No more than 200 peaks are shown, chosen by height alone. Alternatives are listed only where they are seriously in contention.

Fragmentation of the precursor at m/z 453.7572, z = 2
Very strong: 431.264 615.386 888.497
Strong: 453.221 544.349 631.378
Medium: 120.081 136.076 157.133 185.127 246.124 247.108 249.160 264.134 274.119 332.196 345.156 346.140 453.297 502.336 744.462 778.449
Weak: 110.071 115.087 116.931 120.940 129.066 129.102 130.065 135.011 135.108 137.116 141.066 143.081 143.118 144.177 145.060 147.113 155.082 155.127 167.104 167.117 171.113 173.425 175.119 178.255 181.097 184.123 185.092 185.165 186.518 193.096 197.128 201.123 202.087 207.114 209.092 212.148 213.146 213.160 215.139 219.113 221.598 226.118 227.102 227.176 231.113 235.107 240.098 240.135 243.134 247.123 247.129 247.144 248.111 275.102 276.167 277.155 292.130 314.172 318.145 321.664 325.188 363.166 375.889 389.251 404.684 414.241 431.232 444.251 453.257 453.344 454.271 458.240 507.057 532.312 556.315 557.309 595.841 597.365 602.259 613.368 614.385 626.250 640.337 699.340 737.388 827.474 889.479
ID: QYAIVFR[Label:13C(6)15N(4)] (confidence 0.99)
Modifications: a heavy SILAC label on R7
Calculated mass: 905.4999 Da
Protein: Nuclear factor NF-kappa-B p100 subunit (NFKB2, Q00653)
Organism: Homo sapiens
Precursor neutral mass: 905.500 Da
Labelled peaks: 185.127: y1 | 332.196: y2 | 431.264: y3 | 544.349: y4 | 615.386: y5 | 778.449: y6 | 292.130: b2 | 363.166: b3 | 167.117: y1-H2O | 414.241: y3-NH3 | 274.119: b2-H2O | 275.102: b2-NH3 | 345.156: b3-H2O | 346.140: b3-NH3 | 458.240: b4-H2O | 557.309: b5-H2O | 264.134: a2 | 185.165: int IV-CO | 207.114: int YA-CO | 213.160: int IV | 235.107: int YA | 247.144: int VF | 120.081: Imm-F | 136.076: Imm-Y

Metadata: The sample under study is from Homo sapiens. Sample conditions: strain: Jurkat T cells with heavy-labelled Raji B cells; material: PD-1-OST affinity-purified complexes from cell lysate; extract: Strep-Tactin affinity purification. Proteins were cut into peptides with trypsin. Acquisition instrument: Orbitrap Fusion Lumos. The software merged each recognised isotope cluster into one peak at charge 1.